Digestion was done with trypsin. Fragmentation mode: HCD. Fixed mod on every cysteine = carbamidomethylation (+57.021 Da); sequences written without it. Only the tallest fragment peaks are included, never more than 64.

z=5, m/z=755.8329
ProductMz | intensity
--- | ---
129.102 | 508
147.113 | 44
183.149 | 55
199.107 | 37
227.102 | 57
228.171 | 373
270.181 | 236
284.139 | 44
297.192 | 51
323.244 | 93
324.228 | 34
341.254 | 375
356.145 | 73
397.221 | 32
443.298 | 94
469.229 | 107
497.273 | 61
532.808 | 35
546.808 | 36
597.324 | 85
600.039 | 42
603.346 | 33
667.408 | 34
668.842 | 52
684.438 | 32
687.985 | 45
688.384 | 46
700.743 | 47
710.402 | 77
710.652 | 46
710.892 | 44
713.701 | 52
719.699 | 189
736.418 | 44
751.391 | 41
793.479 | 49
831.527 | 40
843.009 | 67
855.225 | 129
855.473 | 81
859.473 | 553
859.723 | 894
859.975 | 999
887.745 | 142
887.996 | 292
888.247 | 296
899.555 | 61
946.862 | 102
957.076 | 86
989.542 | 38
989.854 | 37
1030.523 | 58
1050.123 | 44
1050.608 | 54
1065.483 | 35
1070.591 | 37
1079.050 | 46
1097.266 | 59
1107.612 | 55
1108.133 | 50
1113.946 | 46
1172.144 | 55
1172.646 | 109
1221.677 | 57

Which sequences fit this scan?
VKIPEELKPWLVEDWDLVTRQKQLFQLPAKK (99%)

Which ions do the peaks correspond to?
mz,ion
147.113,y1
443.298,y4
684.438,y6
793.479,y13^2
843.009,y14^2
899.555,y15^2
600.039,y15^3
957.076,y16^2
1050.123,y17^2
1107.612,y18^2
1172.144,y19^2
1221.677,y20^2
946.862,y23^3
710.402,y29^5
228.171,b2
341.254,b3
129.102,y1-H2O
270.181,y5-NH3^2
323.244,b3-H2O
324.228,b3-NH3
297.192,int(PAK)
356.145,int(PEE)
397.221,int(PWL)
469.229,int(IPEE)
597.324,int(PEELK)
1172.646,y19^2 iso1